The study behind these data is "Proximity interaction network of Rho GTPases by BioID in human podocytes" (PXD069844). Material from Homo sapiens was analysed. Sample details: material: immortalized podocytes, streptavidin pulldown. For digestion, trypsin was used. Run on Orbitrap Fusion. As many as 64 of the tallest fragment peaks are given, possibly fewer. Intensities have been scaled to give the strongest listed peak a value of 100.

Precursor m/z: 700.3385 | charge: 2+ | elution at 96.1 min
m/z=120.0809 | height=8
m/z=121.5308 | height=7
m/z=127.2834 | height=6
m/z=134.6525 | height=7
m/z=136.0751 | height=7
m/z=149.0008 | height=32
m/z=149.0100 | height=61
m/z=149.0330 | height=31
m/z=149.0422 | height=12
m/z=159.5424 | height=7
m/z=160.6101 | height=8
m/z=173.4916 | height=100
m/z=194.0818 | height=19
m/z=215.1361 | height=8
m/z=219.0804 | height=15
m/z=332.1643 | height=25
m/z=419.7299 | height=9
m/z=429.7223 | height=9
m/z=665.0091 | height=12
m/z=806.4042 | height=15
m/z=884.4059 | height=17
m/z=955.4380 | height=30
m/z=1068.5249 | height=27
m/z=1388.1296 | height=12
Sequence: M(ox)ALLASNSC(cm)FIR (confidence 90%)
Modified residues: oxidation on M1 and carboxymethylation on C9 | Chemical formula: C59H98N16O19S2 | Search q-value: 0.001 | From protein: Protein FRG1 (FRG1, Q14331) | Protein positions: 147-158 | Species: Homo sapiens | Precursor neutral mass: 1398.662 Da
Peak annotations:
  884.4059 y7
  955.4380 y8 +A
  1068.5249 y9 +L
  219.0804 b2 +M(ox)A
  332.1643 b3 +L
  120.0809 imm F